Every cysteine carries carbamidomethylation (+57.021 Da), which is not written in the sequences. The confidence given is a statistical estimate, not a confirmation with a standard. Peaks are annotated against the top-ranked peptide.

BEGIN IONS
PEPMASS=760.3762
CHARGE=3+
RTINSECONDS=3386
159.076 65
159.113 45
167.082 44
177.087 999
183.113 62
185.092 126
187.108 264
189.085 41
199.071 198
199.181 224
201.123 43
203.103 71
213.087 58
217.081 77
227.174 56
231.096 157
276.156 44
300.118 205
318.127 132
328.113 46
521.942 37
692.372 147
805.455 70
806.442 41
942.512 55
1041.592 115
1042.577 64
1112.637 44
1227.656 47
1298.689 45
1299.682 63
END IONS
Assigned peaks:
m/z 177.087: y2
m/z 276.156: y3
m/z 227.174: b2
m/z 692.372: b6
m/z 805.455: b7
m/z 942.512: b8
m/z 1041.592: b9
m/z 1112.637: b10
m/z 1227.656: b11
m/z 1298.689: b12
m/z 159.076: y2-H2O
m/z 199.181: a2
m/z 159.113: VS-CO internal
m/z 185.092: TT-H2O internal
m/z 187.108: VS internal
m/z 189.085: TD-CO internal
m/z 199.071: TD-H2O internal
m/z 203.103: TT internal
m/z 213.087: TE-H2O internal
m/z 217.081: TD internal
m/z 231.096: TE internal
m/z 300.118: TTD-H2O internal
m/z 318.127: TTD internal
m/z 1299.682: b12+i
Best match: LIDNHVLHVADASATTDTEVSA (90%)
Modifications: none | Chemical formula: C96H155N27O37 | Theoretical neutral mass: 2278.1077 Da | Precursor mass error: -0.4 ppm | Explained intensity: 91% | Backbone bonds with an ion: 10 of 21 | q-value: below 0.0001

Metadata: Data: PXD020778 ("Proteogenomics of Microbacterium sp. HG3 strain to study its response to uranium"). Sample from Microbacterium sp. Sample conditions: strain: HG3. The digest was prepared with trypsin. Run on Q Exactive HF.